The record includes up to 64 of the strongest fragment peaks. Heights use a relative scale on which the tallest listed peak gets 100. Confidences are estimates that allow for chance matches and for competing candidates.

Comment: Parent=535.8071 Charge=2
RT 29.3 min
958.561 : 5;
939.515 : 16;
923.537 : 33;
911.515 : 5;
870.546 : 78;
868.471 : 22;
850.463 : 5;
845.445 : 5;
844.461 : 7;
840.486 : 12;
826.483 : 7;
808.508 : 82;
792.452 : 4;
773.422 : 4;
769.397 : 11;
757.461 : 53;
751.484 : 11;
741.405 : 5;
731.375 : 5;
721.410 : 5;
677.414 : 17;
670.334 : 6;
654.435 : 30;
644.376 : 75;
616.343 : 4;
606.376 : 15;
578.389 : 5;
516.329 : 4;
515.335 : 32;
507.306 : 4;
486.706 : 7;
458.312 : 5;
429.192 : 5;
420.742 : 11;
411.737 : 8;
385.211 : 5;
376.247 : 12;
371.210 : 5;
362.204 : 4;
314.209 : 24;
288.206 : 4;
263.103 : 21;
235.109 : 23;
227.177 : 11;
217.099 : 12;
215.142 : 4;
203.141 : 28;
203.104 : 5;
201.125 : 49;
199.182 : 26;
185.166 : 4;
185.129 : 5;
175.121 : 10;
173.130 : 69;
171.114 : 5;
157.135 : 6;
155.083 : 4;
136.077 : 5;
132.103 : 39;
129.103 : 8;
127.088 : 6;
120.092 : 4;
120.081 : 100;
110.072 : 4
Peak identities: {"132.103": "y1 +L", "203.141": "y2 +A", "654.435": "y6", "751.484": "y7 +P", "376.247": "y7++", "808.508": "y8 +G", "923.537": "y9 +D", "263.103": "b2 +FD", "670.334": "b6", "769.397": "b7 +V", "385.211": "b7++", "868.471": "b8 +V", "939.515": "b9 +A", "185.129": "y2-H2O", "850.463": "b8-H2O", "235.109": "a2", "741.405": "a7", "911.515": "a9", "120.081": "imm(F)"}
Best candidate: FDGPPRVVAL
Probability correct: 0.99
Modified residues: none | Explained intensity: 42% | Backbone bonds with an ion: 8 of 9 | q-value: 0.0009 | Neutral mass: 1069.600 Da | Order not shown by the fragments: P5-R6

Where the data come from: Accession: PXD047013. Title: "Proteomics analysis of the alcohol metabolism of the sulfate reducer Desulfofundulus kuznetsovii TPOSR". Derived from Desulfofundulus sp. TPOSR. Proteolysis was carried out with trypsin. MS2 spectra: HCD, acquired on Orbitrap Exploris 480.